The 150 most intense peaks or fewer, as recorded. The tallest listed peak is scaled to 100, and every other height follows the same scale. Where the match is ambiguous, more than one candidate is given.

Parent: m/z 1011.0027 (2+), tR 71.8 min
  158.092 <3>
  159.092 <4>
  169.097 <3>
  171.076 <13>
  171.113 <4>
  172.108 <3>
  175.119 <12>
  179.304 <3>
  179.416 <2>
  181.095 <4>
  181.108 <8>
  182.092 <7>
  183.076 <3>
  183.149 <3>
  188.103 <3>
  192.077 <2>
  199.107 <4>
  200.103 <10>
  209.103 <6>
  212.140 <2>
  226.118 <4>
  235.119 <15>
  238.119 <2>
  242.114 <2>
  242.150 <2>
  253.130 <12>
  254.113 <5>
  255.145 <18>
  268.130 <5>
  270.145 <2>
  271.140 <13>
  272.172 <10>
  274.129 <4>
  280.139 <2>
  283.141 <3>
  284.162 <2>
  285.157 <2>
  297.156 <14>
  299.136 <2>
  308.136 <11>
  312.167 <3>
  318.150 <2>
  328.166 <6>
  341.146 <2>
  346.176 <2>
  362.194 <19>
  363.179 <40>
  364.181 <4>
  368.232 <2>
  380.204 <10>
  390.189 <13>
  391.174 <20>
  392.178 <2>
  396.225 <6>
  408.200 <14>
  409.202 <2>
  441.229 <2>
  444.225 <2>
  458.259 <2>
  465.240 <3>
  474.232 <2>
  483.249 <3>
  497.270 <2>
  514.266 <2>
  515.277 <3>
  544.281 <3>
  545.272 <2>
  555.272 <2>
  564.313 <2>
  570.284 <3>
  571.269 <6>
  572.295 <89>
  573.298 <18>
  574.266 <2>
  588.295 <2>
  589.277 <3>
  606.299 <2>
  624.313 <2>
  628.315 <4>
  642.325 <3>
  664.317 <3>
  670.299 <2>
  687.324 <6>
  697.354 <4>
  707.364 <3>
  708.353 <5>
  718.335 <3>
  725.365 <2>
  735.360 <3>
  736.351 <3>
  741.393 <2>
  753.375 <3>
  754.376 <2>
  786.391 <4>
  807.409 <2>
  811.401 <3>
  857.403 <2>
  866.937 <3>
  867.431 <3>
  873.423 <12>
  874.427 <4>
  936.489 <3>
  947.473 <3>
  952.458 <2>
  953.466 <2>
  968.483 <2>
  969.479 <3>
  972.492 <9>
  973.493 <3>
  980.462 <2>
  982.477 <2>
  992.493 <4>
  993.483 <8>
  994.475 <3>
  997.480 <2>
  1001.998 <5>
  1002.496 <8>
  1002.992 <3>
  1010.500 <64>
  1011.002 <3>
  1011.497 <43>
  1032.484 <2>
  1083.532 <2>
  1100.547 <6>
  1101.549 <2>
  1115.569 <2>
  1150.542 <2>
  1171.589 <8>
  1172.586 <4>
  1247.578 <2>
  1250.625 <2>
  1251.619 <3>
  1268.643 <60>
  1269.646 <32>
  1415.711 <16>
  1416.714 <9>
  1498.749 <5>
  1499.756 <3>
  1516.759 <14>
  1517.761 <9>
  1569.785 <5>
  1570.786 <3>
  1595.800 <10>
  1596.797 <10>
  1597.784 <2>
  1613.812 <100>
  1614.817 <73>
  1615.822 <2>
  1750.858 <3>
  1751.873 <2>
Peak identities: 175.119 y1, 272.172 y2, 515.277 y4, 572.295 y5, 687.324 y6, 786.391 y7, 873.423 y8, 972.492 y9, 1100.547 y10, 1171.589 y11, 1268.643 y12, 1415.711 y13, 708.353 y13^2, 1516.759 y14, 1613.812 y15, 807.409 y15^2, 1750.858 y16, 200.103 b2, 271.140 b3, 408.200 b4, 606.299 b6, 753.375 b7, 725.365 b14^2, 158.092 y1-NH3, 255.145 y2-NH3, 441.229 y3-NH3, 555.272 y5-NH3, 670.299 y6-NH3, 1083.532 y10-NH3, 1250.625 y12-H2O, 1251.619 y12-NH3, 1498.749 y14-H2O, 1595.800 y15-H2O, 866.937 y16-H2O^2, 867.431 y16-NH3^2, 182.092 b2-H2O, 183.076 b2-NH3, 253.130 b3-H2O, 254.113 b3-NH3, 390.189 b4-H2O, 391.174 b4-NH3, 588.295 b6-H2O, 589.277 b6-NH3, 735.360 b7-H2O, 1032.484 b10-NH3, 172.108 a2, 380.204 a4, 1001.998 precursor-H2O^2, 1002.496 precursor-NH3^2, 1011.002 precursor^2, 169.097 internal PA, 171.113 internal PT-CO, 181.108 internal AH-CO, 199.107 internal PT, 209.103 internal AH, 235.119 internal HP, 280.139 internal AAH, 297.156 internal PAQ, 328.166 internal PTF-H2O, 346.176 internal PTF, 396.225 internal PAQV, 444.225 internal FPAQ, 514.266 internal PTFPA, 642.325 internal PTFPAQ, 159.092 immonium W, 392.178 b4-NH3 iso1, 409.202 b4 iso1, 573.298 y5 iso1, 754.376 b7 iso1, 874.427 y8 iso1, 973.493 y9 iso1, 1002.992 precursor-NH3^2 iso1, 1101.549 y10 iso1, 1172.586 y11 iso1, 1269.646 y12 iso1, 1416.714 y13 iso1, 1499.756 y14-H2O iso1, 1517.761 y14 iso1, 1596.797 y15-H2O iso1, 1614.817 y15 iso1, 1615.822 y15 iso2, 1751.873 y16 iso1
Shortlist:
1. QAAHPTFPAQVSVDGGWPR: 99%
Chemical formula: C91H133N27O26
Theoretical neutral mass: 2019.9915 Da
Mass error: -0.3 ppm
Intensity explained: 70%
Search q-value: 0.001
From protein: Laminin subunit alpha-3 (LAMA3, Q16787)
Specificity: one end was not made by the enzyme

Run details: Sampled organism(s): Homo sapiens. Recorded for this sample: material: decellularized lung tissue. The proteins had been digested by trypsin. Fragmentation by HCD; spectra measured on Orbitrap Fusion Lumos.